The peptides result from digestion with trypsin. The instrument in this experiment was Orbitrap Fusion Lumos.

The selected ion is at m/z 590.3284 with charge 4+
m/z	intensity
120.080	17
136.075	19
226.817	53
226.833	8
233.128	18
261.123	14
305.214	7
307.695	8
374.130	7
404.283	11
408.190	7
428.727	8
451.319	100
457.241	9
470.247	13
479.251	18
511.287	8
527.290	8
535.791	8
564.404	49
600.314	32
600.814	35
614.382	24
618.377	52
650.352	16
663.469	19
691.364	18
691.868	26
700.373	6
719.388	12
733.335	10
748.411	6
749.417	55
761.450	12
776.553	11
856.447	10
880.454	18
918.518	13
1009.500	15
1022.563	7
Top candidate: [TMTpro]-VVDMMETGSNDVLVIK[TMTpro], 0.65; [TMTpro]-VVDMMETGSNDVIVIK[TMTpro], 0.35
Matched peaks under the best match:
120.080	17	?
136.075	19	?
226.817	53	?
226.833	8	?
233.128	18	?
261.123	14	?
305.214	7	tag ion
307.695	8	?
374.130	7	GSND internal
404.283	11	b1
408.190	7	?
428.727	8	?
451.319	100	y1
457.241	9	?
470.247	13	?
479.251	18	?
511.287	8	?
527.290	8	?
535.791	8	?
564.404	49	y2
600.314	32	?
600.814	35	?
614.382	24	?
618.377	52	b3
650.352	16	?
663.469	19	y3
691.364	18	?
691.868	26	?
700.373	6	?
719.388	12	?
733.335	10	?
748.411	6	?
749.417	55	b4
761.450	12	?
776.553	11	y4
856.447	10	?
880.454	18	b5
918.518	13	?
1009.500	15	b6
1022.563	7	?